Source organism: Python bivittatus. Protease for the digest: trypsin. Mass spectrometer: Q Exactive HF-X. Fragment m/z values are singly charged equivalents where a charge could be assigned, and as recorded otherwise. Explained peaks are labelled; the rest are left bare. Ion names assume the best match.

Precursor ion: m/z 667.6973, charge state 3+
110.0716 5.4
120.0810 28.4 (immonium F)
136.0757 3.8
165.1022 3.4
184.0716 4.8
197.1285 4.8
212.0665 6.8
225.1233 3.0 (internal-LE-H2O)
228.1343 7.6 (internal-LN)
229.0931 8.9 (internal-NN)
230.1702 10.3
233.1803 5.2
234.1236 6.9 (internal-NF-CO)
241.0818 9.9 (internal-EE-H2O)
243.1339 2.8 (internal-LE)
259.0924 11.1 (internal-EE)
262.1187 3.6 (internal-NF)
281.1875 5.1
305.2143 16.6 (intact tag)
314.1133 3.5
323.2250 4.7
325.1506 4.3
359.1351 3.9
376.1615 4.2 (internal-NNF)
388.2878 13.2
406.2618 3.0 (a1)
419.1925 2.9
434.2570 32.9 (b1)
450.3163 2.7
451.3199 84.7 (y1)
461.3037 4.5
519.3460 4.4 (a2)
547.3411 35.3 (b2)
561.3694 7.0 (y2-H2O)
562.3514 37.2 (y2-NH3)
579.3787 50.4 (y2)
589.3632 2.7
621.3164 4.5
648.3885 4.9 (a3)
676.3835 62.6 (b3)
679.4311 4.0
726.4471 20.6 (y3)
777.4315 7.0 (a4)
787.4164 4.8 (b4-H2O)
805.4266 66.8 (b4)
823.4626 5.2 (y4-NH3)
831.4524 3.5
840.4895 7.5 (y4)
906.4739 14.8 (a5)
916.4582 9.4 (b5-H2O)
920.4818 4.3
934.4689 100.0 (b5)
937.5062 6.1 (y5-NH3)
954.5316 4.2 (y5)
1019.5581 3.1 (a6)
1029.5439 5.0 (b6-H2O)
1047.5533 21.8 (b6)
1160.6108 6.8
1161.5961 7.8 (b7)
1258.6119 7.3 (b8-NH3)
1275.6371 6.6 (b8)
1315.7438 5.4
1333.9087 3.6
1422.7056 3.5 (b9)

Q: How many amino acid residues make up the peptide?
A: Peptide length = 11 residues.

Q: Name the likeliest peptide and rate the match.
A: [+304.2071]-ELEEELNNFQK[+304.2071]
ID confidence: 99%
Not ruled out: nothing close

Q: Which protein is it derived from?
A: Septin (SEPT11, A0A9F2NBT4), residues 330 to 340.